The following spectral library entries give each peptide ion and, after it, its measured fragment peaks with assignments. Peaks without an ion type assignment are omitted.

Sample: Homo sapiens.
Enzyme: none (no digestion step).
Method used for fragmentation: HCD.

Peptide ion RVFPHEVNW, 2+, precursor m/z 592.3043
102.055|85 [imm. E]
110.072|392 [imm. H]
120.081|43 [imm. F]
159.092|314 [imm. W]
205.097|101 [y1]
214.119|42 [VN internal]
228.182|45 [a2]
235.119|114 [PH internal]
250.653|67 [b4^2+]
256.177|59 [b2]
267.108|21 [HE internal]
302.114|137 [y2-NH3]
319.142|103 [y2]
319.183|999 [b5^2+]
364.163|60 [PHE internal]
375.251|153 [a3]
383.704|799 [b6^2+]
403.246|555 [b3]
433.238|88 [b7^2+]
490.261|60 [b8^2+]
500.299|409 [b4]
609.362|133 [a5]
620.330|50 [b5-NH3]
637.359|248 [b5]
738.406|173 [a6]
766.398|232 [b6]
Estimated probability: 0.99